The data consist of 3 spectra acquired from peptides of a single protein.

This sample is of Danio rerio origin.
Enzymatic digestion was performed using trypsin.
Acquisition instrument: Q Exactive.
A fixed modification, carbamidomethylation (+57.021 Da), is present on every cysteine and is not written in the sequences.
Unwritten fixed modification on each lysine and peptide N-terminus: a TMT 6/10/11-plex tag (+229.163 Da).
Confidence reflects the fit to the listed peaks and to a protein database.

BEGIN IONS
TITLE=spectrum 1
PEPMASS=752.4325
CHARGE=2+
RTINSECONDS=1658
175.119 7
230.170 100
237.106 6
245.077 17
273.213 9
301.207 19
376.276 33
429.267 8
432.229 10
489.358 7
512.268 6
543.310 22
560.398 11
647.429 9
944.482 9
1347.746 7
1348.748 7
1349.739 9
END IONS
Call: AQNWQSAIK - 0.99
Annotation: {"tag ion": 230.170, "y(1)": 376.276, "b(3)": 543.310, "b(1)": 301.207, "y(3)": 560.398, "y(4)": 647.429, "a(1)": 273.213, "b(6)": 944.482, "b(2)": 429.267, "y(2)": 489.358}

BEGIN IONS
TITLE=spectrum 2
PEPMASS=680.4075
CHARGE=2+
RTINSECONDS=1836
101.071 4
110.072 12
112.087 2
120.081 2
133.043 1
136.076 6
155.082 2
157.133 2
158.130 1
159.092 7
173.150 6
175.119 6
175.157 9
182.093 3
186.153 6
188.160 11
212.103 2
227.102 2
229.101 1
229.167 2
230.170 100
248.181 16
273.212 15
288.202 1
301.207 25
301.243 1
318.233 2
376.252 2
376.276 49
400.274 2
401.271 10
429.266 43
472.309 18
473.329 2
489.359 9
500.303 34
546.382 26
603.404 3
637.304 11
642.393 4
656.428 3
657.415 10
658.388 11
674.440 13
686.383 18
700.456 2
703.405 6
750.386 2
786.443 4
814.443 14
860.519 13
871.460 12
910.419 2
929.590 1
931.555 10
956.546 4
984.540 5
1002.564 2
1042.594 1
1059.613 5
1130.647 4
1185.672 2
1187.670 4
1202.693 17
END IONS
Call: AQAWQGLK - 0.99
Annotation: {"tag ion": 230.170, "y(1)": 376.276, "b(2)": 429.266, "b(3)": 500.303, "y(3)": 546.382, "b(1)": 301.207, "a(3)": 472.309, "b(4)": 686.383, "a(1)": 273.212, "b(5)": 814.443, "y(5)": 860.519, "y(4)": 674.440, "b(6)": 871.460, "a(4)": 658.388, "a(2)": 401.271, "y(6)": 931.555, "y(4)-NH3": 657.415, "y(2)": 489.359, "Imm-W": 159.092, "y(7)": 1059.613, "b(7)": 984.540, "a(7)": 956.546, "a(5)": 786.443, "Imm-Q": 101.071, "y(4)-H2O": 656.428, "y(7)-NH3": 1042.594}

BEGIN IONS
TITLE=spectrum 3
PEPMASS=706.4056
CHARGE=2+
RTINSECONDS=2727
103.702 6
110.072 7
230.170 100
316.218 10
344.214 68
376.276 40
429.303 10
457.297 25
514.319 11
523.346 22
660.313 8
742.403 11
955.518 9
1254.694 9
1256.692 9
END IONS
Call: NIGNNFFK - 0.99
Annotation: {"tag ion": 230.170, "b(1)": 344.214, "y(1)": 376.276, "b(2)": 457.297, "y(2)": 523.346, "b(3)": 514.319, "b(5)": 742.403, "a(1)": 316.218, "a(2)": 429.303, "y(6)": 955.518}

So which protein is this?
Peptidyl-prolyl cis-trans isomerase D (ppid, Q6IQL7).

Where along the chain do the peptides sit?
NIGNNFFK (228-235), AQNWQSAIK (236-244), AQAWQGLK (315-322).

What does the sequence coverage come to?
25 of 371 residues (7%).